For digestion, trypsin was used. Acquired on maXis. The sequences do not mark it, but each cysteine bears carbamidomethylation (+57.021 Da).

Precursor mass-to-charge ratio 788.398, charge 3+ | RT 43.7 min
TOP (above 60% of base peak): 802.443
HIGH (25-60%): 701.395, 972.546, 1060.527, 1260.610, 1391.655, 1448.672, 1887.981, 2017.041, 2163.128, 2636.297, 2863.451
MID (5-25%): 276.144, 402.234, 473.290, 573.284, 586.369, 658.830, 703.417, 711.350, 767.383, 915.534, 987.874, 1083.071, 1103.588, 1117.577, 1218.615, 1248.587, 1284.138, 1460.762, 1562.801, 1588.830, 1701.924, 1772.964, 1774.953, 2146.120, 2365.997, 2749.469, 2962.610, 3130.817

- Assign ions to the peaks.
  473.290 [y(4)], 586.369 [y(5)], 701.395 [y(6)], 802.443 [y(7)], 915.534 [y(8)], 972.546 [y(9)], 1103.588 [y(10)], 1218.615 [y(11)], 1588.830 [y(14)], 1701.924 [y(15)], 1772.964 [y(16)], 1887.981 [y(17)], 2163.128 [y(19)], 1260.610 [b(11)], 1391.655 [b(12)], 1448.672 [b(13)]

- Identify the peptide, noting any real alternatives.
  AEFQDALEKLN[Deamidated]MGITDLQGLR - high, 99%

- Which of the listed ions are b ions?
  b11, b12 and b13.

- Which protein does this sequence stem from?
  Complement C4-A (C4A, P0C0L4), residues 317 to 337; the same sequence is also encoded elsewhere (other genes: 1).